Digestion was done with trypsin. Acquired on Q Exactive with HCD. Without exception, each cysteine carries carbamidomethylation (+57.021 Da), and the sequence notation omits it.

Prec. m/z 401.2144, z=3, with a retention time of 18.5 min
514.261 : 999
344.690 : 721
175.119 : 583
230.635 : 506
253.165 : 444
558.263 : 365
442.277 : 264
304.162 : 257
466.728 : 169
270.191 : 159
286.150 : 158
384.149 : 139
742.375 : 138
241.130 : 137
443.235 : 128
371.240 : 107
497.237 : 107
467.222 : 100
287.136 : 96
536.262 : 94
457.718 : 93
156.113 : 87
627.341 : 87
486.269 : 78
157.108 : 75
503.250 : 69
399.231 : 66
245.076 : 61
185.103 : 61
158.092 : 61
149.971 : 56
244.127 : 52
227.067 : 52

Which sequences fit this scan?
1. LREDLDRER (prob. 0.99)

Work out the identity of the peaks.
514.261: b(4)
344.690: y(5)++
175.119: y(1)
230.635: y(3)++
253.165: b(2)-NH3
558.263: y(4)-NH3
304.162: y(2)
466.728: y(7)++
270.191: b(2)
286.150: y(2)-H2O
742.375: b(6)
443.235: y(3)-NH3
371.240: a(3)
497.237: b(4)-NH3
287.136: y(2)-NH3
536.262: y(8)-NH3++
457.718: y(7)-H2O++
627.341: b(5)
486.269: a(4)
157.108: y(1)-H2O
399.231: b(3)
245.076: ED internal
158.092: y(1)-NH3
227.067: ED-H2O internal

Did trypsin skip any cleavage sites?
No cut occurred after R2 and R7, so the count is 2.

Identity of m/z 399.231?
The ion observed at m/z 399.231 is b(3). It represents the first 3 residues (LRE), charge 1+.